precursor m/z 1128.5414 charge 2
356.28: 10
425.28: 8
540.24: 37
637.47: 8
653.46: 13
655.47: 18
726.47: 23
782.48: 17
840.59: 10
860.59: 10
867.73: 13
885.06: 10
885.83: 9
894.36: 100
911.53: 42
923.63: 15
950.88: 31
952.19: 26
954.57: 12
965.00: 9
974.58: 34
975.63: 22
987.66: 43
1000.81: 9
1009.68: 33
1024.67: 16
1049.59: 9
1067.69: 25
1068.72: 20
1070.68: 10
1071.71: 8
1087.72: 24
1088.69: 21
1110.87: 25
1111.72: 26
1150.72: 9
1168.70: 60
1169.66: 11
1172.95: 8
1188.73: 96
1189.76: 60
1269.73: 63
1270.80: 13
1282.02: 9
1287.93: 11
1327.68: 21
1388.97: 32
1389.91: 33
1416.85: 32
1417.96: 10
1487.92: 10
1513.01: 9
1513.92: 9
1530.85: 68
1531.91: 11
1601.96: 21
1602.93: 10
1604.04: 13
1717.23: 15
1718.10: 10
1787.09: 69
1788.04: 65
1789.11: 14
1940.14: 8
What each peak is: 425.28 is y(3), 540.24 is y(4), 637.47 is b(6)-H2O, 653.46 is y(5), 655.47 is b(6), 726.47 is b(7), 782.48 is y(6), 840.59 is b(8), 911.53 is y(7), 923.63 is y(16)(2+), 952.19 is y(17)(2+), 987.66 is b(9), 1000.81 is y(18)-H2O(2+), 1009.68 is y(18)(2+), 1024.67 is y(8), 1070.68 is b(10)-H2O, 1071.71 is b(10)-H2O 13C, 1088.69 is b(10), 1111.72 is y(9), 1150.72 is y(10)-H2O, 1168.70 is y(10), 1169.66 is y(10) 13C, 1269.73 is y(11), 1270.80 is y(11) 13C, 1416.85 is y(12), 1417.96 is y(12) 13C, 1530.85 is y(13), 1531.91 is y(13) 13C, 1601.96 is y(14), 1602.93 is y(14) 13C, 1604.04 is b(15)
Call: [Delta:H(2)C(2)]-VIDGPFANFTGSIEEIDYDK (prob. 80%)
Observed mass: 2255.068 Da

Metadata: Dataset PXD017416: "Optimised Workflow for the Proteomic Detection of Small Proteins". Biological source: Bacillus subtilis subsp. subtilis str. 168. Conditions of this sample: strain: 168 trp+; material: cells (intracellular proteins); extract: Lys-C digest; method: LTQ Orbitrap Elite, CID. Fragmentation: CID. The fragment scans are low resolution (about ±0.5 m/z).